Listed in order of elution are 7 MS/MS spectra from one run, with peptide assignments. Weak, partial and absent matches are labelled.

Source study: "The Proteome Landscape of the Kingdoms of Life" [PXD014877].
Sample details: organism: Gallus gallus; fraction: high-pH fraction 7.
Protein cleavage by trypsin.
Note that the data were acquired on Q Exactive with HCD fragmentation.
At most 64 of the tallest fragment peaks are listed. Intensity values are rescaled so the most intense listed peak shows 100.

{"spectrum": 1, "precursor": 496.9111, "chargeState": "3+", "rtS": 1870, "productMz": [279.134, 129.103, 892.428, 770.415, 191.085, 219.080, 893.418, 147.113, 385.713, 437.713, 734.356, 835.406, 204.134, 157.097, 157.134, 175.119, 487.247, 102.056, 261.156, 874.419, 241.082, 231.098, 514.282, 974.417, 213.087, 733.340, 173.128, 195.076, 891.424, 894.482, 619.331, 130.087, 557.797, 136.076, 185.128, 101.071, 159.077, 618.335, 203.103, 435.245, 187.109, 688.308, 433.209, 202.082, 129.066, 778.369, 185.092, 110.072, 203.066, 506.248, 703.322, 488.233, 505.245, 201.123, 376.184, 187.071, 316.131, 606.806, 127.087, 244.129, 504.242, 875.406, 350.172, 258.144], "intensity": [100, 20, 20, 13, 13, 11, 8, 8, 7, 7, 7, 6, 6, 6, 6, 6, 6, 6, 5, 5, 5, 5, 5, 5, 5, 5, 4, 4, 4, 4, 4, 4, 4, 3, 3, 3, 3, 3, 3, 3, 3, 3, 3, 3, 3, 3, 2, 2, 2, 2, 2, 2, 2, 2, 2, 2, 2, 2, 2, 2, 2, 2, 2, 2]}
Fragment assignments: 147.113 y1 | 204.134 y2 | 770.415 y7 | 385.713 y7 2+ | 435.245 y8 2+ | 514.282 y10 2+ | 557.797 y11 2+ | 129.103 y1-H2O | 130.087 y1-NH3 | 187.109 y2-NH3 | 241.082 b2-H2O | 102.056 a1 | 231.098 a2
Assignment: EENSGTVPRPSEGK picked at isotope +2 [90%]
Matched intensity: 22%

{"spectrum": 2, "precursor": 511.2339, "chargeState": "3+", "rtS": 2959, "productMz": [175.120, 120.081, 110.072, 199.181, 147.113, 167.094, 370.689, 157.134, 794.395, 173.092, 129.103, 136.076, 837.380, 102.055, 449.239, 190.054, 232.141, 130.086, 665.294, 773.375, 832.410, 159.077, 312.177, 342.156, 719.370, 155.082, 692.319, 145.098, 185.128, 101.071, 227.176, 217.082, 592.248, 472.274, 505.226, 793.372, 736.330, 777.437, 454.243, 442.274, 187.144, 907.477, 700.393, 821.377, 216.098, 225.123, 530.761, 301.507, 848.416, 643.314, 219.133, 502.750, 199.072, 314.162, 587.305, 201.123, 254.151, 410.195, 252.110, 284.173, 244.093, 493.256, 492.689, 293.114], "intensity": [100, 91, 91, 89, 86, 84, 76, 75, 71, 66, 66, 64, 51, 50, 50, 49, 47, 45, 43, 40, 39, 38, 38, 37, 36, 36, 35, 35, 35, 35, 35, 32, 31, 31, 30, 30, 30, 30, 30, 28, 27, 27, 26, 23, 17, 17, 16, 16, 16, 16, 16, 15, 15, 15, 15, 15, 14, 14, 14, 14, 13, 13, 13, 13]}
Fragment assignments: 175.120 y1 | 312.177 y2 | 449.239 y3 | 225.123 y3 2+ | 692.319 y5 | 793.372 y6 | 342.156 b2 | 505.226 b3 | 592.248 b4 | 167.094 a1 | 314.162 a2 | 102.055 E immonium | 110.072 H immonium | 120.081 F immonium | 136.076 Y immonium
Assignment: H[+57.0215]FYSFTNEHHR [65%] / [+57.0215]-HFYSFTNEHHR [5%] / something unlisted [30%]
Localization is not certain.

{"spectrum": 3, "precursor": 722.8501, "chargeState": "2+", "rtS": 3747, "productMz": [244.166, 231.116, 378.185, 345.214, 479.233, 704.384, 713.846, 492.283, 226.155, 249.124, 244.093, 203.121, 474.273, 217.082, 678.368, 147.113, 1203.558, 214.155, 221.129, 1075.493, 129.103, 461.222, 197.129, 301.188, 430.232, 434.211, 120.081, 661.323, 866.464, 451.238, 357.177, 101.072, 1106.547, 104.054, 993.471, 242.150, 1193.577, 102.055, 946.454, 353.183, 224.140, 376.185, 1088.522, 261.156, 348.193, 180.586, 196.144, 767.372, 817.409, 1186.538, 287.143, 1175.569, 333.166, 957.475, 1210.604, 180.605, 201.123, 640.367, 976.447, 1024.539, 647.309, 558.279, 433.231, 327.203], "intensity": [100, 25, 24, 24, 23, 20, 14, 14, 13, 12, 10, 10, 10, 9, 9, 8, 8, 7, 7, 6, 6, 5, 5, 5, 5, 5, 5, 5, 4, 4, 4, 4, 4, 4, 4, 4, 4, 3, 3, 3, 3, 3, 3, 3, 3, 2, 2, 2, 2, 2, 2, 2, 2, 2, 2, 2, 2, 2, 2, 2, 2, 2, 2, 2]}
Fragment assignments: 147.113 y1 | 261.156 y2 | 376.185 y3 | 647.309 y6 | 1088.522 y10 | 244.093 b2 | 357.177 b3 | 129.103 y1-H2O | 713.846 precursor-H2O 2+ | 101.072 Q immonium | 102.055 E immonium
Assignment: DQIIQEAAAEN[+0.9840]NK [40%] / DQIIQEAAAENN[+0.9840]K [5%] / something unlisted [55%]
Localization is not certain.

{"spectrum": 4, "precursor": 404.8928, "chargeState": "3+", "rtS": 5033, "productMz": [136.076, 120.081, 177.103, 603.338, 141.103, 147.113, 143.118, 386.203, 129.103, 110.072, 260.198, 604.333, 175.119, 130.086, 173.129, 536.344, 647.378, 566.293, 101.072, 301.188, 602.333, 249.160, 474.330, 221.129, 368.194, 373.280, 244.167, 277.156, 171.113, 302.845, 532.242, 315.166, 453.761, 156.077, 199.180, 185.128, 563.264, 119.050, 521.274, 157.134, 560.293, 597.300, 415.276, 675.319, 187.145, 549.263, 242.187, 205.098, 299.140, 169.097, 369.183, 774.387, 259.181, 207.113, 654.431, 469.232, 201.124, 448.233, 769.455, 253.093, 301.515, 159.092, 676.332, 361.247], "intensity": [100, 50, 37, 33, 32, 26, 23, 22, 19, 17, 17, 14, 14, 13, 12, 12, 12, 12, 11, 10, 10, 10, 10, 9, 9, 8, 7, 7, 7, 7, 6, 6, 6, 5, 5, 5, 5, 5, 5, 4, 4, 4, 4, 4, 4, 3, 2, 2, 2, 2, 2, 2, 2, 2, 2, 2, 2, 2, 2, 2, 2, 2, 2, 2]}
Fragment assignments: 147.113 y1 | 260.198 y2 | 373.280 y3 | 187.145 y3 2+ | 536.344 y4 | 315.166 b2 | 386.203 b3 | 549.263 b4 | 129.103 y1-H2O | 130.086 y1-NH3 | 242.187 y2-H2O | 647.378 y5-NH3 | 368.194 b3-H2O | 369.183 b3-NH3 | 532.242 b4-NH3 | 521.274 a4 | 101.072 Q immonium | 136.076 Y immonium
Assignment: K[+57.0215]EAYQYLLK [40%] / [+57.0215]-KEAYQYLLK [30%] / something unlisted [30%]
Localization is not certain.

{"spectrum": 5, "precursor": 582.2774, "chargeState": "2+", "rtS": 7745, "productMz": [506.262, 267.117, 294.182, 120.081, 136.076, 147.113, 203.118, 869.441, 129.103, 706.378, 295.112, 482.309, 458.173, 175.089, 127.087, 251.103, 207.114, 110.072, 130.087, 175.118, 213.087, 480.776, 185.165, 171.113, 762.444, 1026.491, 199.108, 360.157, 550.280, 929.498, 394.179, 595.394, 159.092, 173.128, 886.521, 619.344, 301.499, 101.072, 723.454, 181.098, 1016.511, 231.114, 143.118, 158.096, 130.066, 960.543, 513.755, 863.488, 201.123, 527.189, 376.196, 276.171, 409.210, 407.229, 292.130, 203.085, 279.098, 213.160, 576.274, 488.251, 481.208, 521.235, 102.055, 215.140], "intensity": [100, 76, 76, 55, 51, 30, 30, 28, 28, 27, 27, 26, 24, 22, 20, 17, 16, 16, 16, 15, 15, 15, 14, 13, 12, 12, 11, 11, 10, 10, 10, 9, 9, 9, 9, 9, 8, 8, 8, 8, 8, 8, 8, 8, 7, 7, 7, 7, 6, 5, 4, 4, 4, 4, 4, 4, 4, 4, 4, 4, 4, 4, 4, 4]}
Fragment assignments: 147.113 y1 | 294.182 y2 | 409.210 y3 | 506.262 y4 | 619.344 y5 | 706.378 y6 | 869.441 y7 | 1016.511 y8 | 295.112 b2 | 458.173 b3 | 129.103 y1-H2O | 130.087 y1-NH3 | 276.171 y2-H2O | 488.251 y4-H2O | 231.114 b2-CH4SO | 394.179 b3-CH4SO | 481.208 b4-CH4SO | 267.117 a2 | 550.280 precursor-CH4SO 2+ | 173.128 SI-CO internal | 201.123 SI internal | 213.087 PD internal | 251.103 YS internal | 360.157 PDF internal | 120.081 F immonium | 136.076 Y immonium
Assignment: M[+15.9949]FYSIPDFK [99%]
Matched intensity: 63%

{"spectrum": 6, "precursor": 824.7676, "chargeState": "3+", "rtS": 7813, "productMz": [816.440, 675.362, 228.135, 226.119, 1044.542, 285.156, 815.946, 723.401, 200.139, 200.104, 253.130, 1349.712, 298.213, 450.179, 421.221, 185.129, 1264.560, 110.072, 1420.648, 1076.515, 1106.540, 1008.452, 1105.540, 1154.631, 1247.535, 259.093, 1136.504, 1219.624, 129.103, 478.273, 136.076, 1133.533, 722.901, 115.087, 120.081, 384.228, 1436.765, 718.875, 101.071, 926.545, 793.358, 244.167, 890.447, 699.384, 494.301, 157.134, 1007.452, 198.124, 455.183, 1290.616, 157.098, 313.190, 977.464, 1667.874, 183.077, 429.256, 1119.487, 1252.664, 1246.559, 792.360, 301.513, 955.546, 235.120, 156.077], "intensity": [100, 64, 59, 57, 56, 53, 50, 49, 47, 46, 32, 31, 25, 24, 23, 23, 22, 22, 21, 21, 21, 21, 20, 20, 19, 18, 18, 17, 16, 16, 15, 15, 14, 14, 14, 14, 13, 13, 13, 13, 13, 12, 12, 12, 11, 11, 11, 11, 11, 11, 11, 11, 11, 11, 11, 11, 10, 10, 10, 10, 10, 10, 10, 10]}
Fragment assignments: 926.545 y7 | 1252.664 y10 | 1349.712 y11 | 675.362 y11 2+ | 1436.765 y12 | 718.875 y12 2+ | 200.104 b2 | 313.190 b3 | 384.228 b4 | 183.077 b2-NH3 | 699.384 b7-H2O | 1106.540 b11-NH3 | 101.071 Q immonium | 136.076 Y immonium
Assignment: AQIAGYLYGVSPPDNPQVK[+57.0215]EIR [35%] / something unlisted [65%]

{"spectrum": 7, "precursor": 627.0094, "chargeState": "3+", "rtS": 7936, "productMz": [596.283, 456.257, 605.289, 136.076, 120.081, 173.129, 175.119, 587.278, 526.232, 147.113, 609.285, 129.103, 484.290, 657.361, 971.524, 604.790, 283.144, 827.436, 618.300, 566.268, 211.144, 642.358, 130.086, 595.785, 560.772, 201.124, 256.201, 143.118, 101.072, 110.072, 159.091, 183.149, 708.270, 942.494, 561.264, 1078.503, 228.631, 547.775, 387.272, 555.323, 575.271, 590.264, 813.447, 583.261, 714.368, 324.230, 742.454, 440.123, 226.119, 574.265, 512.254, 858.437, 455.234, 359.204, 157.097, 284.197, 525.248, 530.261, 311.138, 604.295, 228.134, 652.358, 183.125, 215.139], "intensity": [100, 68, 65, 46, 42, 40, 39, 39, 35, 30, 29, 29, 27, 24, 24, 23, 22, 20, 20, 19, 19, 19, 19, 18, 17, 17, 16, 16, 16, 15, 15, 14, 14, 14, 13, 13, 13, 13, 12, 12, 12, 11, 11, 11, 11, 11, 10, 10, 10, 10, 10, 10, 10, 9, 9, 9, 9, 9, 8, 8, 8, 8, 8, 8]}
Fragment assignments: 175.119 y1 | 359.204 y3 | 456.257 y4 | 228.631 y4 2+ | 555.323 y5 | 642.358 y6 | 827.436 y8 | 201.124 b2 | 173.129 a2 | 101.072 Q immonium
Assignment: SIDPLLAAAAQGQSVPPSR picked at isotope +1 [90%]
Matched intensity: 20%